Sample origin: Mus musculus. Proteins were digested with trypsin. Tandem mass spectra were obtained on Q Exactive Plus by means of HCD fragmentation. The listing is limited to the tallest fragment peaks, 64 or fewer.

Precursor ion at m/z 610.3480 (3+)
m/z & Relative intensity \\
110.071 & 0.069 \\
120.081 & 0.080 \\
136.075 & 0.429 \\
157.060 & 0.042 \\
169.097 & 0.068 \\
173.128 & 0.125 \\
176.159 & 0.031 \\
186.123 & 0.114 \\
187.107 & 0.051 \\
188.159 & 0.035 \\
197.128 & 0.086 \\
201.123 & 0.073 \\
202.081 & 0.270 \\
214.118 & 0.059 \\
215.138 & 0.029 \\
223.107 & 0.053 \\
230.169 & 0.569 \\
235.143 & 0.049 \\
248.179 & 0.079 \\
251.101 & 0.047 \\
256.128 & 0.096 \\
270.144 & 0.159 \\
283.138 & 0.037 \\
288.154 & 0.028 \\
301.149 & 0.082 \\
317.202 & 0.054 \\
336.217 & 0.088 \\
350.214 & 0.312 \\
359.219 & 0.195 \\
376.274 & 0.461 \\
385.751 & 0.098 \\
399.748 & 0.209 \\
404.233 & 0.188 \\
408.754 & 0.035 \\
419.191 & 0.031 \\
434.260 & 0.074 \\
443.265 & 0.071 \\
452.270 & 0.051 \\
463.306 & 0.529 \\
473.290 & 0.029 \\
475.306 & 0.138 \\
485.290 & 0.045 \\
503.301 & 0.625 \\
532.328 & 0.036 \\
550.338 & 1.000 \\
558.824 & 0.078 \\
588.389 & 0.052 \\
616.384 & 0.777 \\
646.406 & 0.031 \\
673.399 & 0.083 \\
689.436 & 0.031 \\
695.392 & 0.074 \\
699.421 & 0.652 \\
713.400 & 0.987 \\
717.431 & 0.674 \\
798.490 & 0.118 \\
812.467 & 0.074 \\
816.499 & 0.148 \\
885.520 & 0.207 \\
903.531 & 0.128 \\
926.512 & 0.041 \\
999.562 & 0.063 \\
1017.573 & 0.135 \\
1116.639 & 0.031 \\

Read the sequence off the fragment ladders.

The 3+ precursor at m/z 610.3480 corresponds to a neutral mass of 1828.022 Da.

The y ions, taken from the C-terminus, build up from water plus a proton (19.018):
y1 376.274: +357.256 = K(+229.16)
y2 463.306: +87.032 = S
y3 550.338: +87.032 = S
y4 713.400: +163.062 = Y
y5 812.467: +99.067 = V
y6 926.512: +114.045 = N
Difference between MH+ and the last y ion: 902.52 = residues left unassigned

b series read N-terminus first; origin at a proton (1.007):
b1 317.202: +316.195 = S with the terminal +229.16
b2 404.233: +87.031 = S
b3 503.301: +99.068 = V
b4 616.384: +113.083 = L/I
b5 717.431: +101.047 = T
b6 816.499: +99.068 = V
b7 903.531: +87.032 = S
b8 1017.573: +114.042 = N
b9 1116.639: +99.066 = V

Assigned peptide [TMT6plex]-SSVLTVSNVYSSK[TMT6plex], theoretical mass 1828.035 Da. Note that the steps do not separate L from I.

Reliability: 99%
Fragment assignments:
y3	550.34
y4	713.40
b4	616.38
b5	717.43
b5-H2O	699.42
b3	503.30
cleaved tag	230.17
y2	463.31
y1	376.27
Imm-Y	136.08
SN internal	202.08
b7-H2O	885.52
b2	404.23
TVS-H2O internal	270.14
b6	816.50
a3	475.31
b8	1017.57
b7	903.53
TV-CO internal	173.13
b6-H2O	798.49
NV-CO internal	186.12
LT-H2O internal	197.13
VSN internal	301.15
y5	812.47
y4-H2O	695.39
TV internal	201.12
SV-H2O internal	169.10
b8-H2O	999.56
NV internal	214.12
b1	317.20
YS-CO internal	223.11
a4	588.39
SV internal	187.11
YS internal	251.10
b3-H2O	485.29
y6	926.51
VSN-H2O internal	283.14
y3-H2O	532.33
b9	1116.64
a5	689.44
LT internal	215.14
TVS internal	288.15